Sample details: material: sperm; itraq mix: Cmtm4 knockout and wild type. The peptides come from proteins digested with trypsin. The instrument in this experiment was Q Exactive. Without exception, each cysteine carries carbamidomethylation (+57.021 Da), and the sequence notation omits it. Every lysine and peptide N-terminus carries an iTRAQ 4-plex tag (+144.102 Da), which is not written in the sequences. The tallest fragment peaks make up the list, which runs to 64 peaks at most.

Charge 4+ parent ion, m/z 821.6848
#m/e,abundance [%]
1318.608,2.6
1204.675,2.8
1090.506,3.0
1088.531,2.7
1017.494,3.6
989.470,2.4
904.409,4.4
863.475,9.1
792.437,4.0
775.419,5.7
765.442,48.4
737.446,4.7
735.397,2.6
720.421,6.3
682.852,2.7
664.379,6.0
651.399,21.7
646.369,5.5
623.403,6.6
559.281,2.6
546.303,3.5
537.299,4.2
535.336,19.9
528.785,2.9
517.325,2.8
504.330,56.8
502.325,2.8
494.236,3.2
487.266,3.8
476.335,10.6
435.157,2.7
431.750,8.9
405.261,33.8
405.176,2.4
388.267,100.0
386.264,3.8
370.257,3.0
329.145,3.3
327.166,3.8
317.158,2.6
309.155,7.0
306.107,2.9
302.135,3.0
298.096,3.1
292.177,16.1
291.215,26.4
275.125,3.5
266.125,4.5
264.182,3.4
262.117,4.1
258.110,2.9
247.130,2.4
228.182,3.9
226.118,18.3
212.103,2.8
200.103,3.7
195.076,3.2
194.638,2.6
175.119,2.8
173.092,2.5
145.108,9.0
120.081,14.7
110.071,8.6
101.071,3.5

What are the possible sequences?
FLVFNPQTAELLCHHQVEIAQEFPK
Match confidence: confident

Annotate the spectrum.
101.071: immonium Q; 110.071: immonium H; 120.081: immonium F; 145.108: tag ion; 173.092: int TA; 194.638: y2++; 200.103: int AQ; 212.103: int NP; 226.118: int PQ; 247.130: int HH-CO; 258.110: int QE; 262.117: int FN; 264.182: a1+; 266.125: int HQ; 275.125: int HH; 291.215: y1+; 292.177: b1+; 298.096: int CH; 302.135: int TAE; 309.155: int PQT-H2O; 327.166: int PQT; 329.145: int AQE; 370.257: y2-H2O+; 388.267: y2+; 405.176: int QEF; 405.261: b2+; 435.157: int CHH; 476.335: a3+; 494.236: int HQVE; 504.330: b3+; 517.325: y3-H2O+; 535.336: y3+; 623.403: a4+; 646.369: y4-H2O+; 651.399: b4+; 664.379: y4+; 735.397: y11++; 737.446: a5+; 765.442: b5+; 792.437: y5+; 863.475: y6+; 1204.675: y9+

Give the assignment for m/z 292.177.
mz=292.177; ion=b1+; description=the first residue (F), charge 1+

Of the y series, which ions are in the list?
y1, y2, y3, y4, y5, y6, y9 and y11.

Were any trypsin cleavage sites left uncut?
It has none.

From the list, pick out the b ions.
b1, b2, b3, b4 and b5.